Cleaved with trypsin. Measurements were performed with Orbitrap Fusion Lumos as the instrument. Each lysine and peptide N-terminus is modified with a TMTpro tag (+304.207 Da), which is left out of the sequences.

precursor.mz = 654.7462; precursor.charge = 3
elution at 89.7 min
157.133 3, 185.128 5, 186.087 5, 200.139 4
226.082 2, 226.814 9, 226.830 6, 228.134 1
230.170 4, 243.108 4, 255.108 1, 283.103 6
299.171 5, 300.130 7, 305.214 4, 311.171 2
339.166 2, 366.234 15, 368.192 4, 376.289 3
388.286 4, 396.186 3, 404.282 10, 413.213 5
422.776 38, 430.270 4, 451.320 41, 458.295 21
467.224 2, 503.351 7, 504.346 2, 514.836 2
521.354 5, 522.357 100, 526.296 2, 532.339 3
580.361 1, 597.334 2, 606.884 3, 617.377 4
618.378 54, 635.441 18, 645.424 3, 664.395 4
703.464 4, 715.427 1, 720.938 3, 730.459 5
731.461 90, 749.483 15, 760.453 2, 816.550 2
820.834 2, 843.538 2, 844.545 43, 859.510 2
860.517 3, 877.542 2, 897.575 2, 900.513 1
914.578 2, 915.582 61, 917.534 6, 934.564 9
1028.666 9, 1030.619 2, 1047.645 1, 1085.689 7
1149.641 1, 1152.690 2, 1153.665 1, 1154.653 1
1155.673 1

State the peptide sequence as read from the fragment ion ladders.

The neutral mass is 1961.217 Da for the 3+ precursor at m/z 654.7462.

Starting from water plus a proton (19.018), the y series reads from the C-terminus:
y1 451.320: +432.302 = K(+304.21)
y2 522.357: +71.037 = A
y3 635.441: +113.084 = L/I
y4 749.483: +114.042 = N
y5 877.542: +128.059 = Q
y6 934.564: +57.022 = G
y7 1047.645: +113.081 = L/I
MH+ minus the last y ion: 914.58 = a stretch of undetermined residues

In the b series, reading runs from the N-terminus and begins at a proton (1.007):
b1 404.282: +403.275 = V with the terminal +304.21
b2 503.351: +99.069 = V
b3 618.378: +115.027 = D
b4 731.461: +113.083 = L/I
b5 844.545: +113.084 = L/I
b6 915.582: +71.037 = A
b7 1028.666: +113.084 = L/I
b8 1085.689: +57.023 = G

The spectrum matches VVDILALGQNIAK, whose calculated mass is 1961.217 Da. Note that the steps do not separate L from I.

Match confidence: secure
Ion assignments: 157.133: LA-CO internal | 185.128: LA internal | 186.087: GQ internal | 200.139: NI-CO internal | 228.134: NI internal | 243.108: QN internal | 299.171: LGQ internal | 300.130: GQN internal | 305.214: tag ion | 376.289: a1+ | 404.282: b1+ | 413.213: LGQN internal | 451.320: y1+ | 503.351: b2+ | 504.346: y2-H2O+ | 522.357: y2+ | 618.378: b3+ | 635.441: y3+ | 703.464: a4+ | 731.461: b4+ | 749.483: y4+ | 816.550: a5+ | 844.545: b5+ | 860.517: y5-NH3+ | 877.542: y5+ | 897.575: b6-H2O+ | 915.582: b6+ | 917.534: y6-NH3+ | 934.564: y6+ | 1028.666: b7+ | 1030.619: y7-NH3+ | 1047.645: y7+ | 1085.689: b8+